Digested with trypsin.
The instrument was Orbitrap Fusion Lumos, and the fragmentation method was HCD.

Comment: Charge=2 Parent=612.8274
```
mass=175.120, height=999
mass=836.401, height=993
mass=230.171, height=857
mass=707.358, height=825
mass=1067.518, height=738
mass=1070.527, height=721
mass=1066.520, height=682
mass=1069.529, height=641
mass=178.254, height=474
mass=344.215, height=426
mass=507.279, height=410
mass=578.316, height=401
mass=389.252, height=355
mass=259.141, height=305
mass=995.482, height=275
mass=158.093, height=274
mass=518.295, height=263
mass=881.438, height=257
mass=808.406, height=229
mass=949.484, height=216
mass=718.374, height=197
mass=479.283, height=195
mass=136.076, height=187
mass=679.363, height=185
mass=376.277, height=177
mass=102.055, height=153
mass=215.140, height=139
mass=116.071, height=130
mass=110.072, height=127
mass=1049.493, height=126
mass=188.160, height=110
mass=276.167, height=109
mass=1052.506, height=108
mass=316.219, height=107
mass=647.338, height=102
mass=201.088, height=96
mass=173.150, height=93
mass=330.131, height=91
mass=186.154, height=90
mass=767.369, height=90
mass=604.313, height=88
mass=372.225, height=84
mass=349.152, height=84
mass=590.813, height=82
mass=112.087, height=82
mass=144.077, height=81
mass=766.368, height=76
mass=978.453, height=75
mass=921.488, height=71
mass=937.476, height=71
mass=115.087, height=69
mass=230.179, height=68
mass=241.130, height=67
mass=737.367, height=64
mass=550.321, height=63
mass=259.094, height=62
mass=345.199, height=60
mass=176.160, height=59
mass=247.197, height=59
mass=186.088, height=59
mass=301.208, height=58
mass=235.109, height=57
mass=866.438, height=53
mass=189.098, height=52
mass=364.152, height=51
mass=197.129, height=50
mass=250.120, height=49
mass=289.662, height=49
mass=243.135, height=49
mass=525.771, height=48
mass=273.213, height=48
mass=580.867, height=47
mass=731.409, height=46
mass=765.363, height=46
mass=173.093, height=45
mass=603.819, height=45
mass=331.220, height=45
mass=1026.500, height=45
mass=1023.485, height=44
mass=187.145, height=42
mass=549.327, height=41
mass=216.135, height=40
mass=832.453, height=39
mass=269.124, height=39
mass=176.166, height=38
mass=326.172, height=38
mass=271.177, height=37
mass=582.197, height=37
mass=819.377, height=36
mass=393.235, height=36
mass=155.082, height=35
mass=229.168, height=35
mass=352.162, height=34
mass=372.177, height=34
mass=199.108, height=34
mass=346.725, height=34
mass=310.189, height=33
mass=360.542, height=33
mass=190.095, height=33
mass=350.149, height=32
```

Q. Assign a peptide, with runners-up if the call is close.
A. [TMT6plex]-NYAEELTR (very high)

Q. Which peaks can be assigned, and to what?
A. 175.120 y1, 836.401 b5, 230.171 whole tag, 707.358 b4, 344.215 b1, 507.279 b2, 578.316 b3, 389.252 y3, 259.141 y2-17, 158.093 y1-17, 518.295 y4, 881.438 y7, 808.406 a5, 949.484 b6, 718.374 y6, 479.283 a2, 136.076 immonium Y, 679.363 a4, 102.055 immonium E, 215.140 internal LT, 276.167 y2, 316.219 a1, 647.338 y5, 201.088 internal AE, 330.131 internal AEE, 604.313 precursor-17^2, 372.225 y3-17, 112.087 immonium R-17, 921.488 a6, 550.321 a3, 259.094 internal EE, 235.109 internal YA, 364.152 internal YAE, 197.129 internal LT-18, 243.135 internal EL, 173.093 internal AE-28, 603.819 precursor-18^2, 187.145 internal LT-28, 819.377 b5-17, 372.177 internal EEL

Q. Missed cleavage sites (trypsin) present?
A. None present.

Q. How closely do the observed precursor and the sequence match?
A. Against the calculated m/z of 612.8247, the error is +4.4 ppm.

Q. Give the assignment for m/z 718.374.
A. Assignment for m/z 718.374: y6, i.e. the last 6 residues (AEELTR), charge 1+.

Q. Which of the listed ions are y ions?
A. y1, y2, y3, y4, y5, y6 and y7.